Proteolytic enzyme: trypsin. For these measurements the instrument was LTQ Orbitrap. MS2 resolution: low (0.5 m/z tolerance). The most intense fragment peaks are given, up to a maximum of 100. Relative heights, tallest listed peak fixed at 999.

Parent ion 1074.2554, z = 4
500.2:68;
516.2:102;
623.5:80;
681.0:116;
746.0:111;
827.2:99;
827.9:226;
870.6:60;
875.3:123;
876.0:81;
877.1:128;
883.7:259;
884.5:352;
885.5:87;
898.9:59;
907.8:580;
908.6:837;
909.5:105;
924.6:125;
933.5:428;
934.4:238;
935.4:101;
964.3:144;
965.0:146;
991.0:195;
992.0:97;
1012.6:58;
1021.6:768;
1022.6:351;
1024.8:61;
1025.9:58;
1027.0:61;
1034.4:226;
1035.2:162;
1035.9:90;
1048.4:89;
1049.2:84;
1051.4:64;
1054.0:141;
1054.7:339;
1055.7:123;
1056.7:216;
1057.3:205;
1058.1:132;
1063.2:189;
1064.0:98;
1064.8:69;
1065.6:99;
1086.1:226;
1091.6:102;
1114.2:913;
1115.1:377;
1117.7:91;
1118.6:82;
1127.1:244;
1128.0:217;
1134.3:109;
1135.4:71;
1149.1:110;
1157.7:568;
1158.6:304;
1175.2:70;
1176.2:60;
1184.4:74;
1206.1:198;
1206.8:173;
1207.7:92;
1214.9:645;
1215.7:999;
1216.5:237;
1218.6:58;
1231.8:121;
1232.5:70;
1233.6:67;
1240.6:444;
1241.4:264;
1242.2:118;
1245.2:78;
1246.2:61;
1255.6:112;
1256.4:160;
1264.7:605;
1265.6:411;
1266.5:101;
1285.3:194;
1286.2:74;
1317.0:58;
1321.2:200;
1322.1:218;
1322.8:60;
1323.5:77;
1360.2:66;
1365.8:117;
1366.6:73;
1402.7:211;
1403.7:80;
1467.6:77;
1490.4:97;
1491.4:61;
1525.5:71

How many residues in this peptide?
Residue count: 38.

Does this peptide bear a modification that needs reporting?
Yes. On the peptide: carbamidomethylation on C12.

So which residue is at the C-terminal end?
R, arginine.

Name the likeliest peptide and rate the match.
AQEIAEQNHLPC[+57.0215]VYLVDSGGANLPNQDDVFPDRDHFGR (confidence 99%)

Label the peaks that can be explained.
y8(2+) = 500.2, y4 = 516.2, y10(2+) = 623.5, y11(2+) = 681.0, b13(2+) = 746.0, b8 = 884.5, b8 M+1 = 885.5, b16(2+) = 933.5, b17(2+) = 991.0, b9 or y17(2+) = 1021.6, b18(2+) = 1034.4, b19(2+) = 1063.2, b20(2+) = 1091.6, y20(2+) = 1114.2, b21(2+) = 1127.1, y21(2+) = 1157.7, b22(2+) = 1184.4, y22(2+) = 1214.9, b11 or b23-H2O(2+) = 1231.8, b23(2+) = 1240.6, y23(2+) = 1264.7, y24(2+) = 1321.2, y35(3+) = 1322.8, y25(2+) = 1402.7, b27(2+) = 1467.6, b28(2+) = 1525.5

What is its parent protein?
Methylcrotonoyl-CoA carboxylase (DEE74_21435, A0A9Q3QL32, Ralstonia pickettii), residues 128 to 165; number of other genes with the same peptide: 2.

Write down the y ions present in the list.
y4, y8, y10, y11, y20, y21, y22, y23, y24, y25 and y35.

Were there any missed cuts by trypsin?
missed=1; after R33.